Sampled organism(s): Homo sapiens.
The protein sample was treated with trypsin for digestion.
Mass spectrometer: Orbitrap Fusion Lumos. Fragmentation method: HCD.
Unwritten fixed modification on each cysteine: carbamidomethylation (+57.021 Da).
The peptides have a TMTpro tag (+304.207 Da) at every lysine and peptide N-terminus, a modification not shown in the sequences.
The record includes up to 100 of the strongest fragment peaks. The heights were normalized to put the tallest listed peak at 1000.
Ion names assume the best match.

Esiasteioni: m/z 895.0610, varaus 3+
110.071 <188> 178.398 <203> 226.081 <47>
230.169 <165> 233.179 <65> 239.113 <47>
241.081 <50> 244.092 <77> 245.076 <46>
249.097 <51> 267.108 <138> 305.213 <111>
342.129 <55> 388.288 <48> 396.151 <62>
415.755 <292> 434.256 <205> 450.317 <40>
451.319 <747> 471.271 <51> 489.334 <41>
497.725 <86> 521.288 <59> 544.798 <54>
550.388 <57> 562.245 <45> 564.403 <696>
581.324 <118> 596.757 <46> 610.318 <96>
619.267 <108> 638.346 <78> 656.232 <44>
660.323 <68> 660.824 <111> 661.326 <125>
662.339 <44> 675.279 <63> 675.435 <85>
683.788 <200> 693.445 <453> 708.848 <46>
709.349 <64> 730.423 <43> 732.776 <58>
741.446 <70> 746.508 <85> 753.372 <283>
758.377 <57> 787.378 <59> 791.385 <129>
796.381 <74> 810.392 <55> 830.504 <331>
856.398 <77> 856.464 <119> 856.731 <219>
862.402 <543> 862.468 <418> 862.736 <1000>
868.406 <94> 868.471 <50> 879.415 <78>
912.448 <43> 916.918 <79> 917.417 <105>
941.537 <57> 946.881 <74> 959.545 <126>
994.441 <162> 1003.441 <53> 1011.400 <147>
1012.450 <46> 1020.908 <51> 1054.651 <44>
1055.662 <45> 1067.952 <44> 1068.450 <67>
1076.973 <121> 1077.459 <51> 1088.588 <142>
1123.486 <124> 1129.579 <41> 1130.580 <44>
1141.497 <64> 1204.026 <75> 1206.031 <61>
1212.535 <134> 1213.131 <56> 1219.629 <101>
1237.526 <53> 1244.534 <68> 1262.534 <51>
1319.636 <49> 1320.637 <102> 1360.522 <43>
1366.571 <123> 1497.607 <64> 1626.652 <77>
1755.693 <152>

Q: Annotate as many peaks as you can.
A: 110.071 immonium H, 226.081 int. EN-H2O, 239.113 int. EH-CO, 244.092 int. EN, 245.076 int. DE, 249.097 int. EH-H2O, 267.108 int. EH, 305.213 whole tag, 396.151 int. EEH, 415.755 y4++, 434.256 b1, 451.319 y1, 471.271 y5-H2O++, 544.798 y6++, 564.403 y2, 581.324 b2, 610.318 y7++, 638.346 b3, 675.435 y3-H2O, 693.445 y3, 753.372 b4, 787.378 y10-H2O++, 796.381 y10++, 810.392 b5, 830.504 y4, 862.402 precursor-H3PO4+++, 862.736 precursor-H3PO4+++ 13C, 879.415 b6-H3PO4, 916.918 y13-H3PO4++, 917.417 y13-H3PO4++ 13C, 941.537 y5-H2O, 946.881 b14-H3PO4++, 959.545 y5, 994.441 b7-H3PO4, 1011.400 b15-H3PO4++, 1067.952 b16-H3PO4++, 1068.450 b16-H3PO4++ 13C, 1088.588 y6, 1123.486 b8-H3PO4, 1219.629 y7, 1237.526 b9-H3PO4, 1366.571 b10-H3PO4, 1497.607 b11-H3PO4, 1626.652 b12-H3PO4, 1755.693 b13-H3PO4

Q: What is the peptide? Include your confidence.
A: EFGDGS(+79.97)DENEMEEHELK, 99%

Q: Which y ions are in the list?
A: y1, y2, y3, y4, y5, y6, y7 and y10.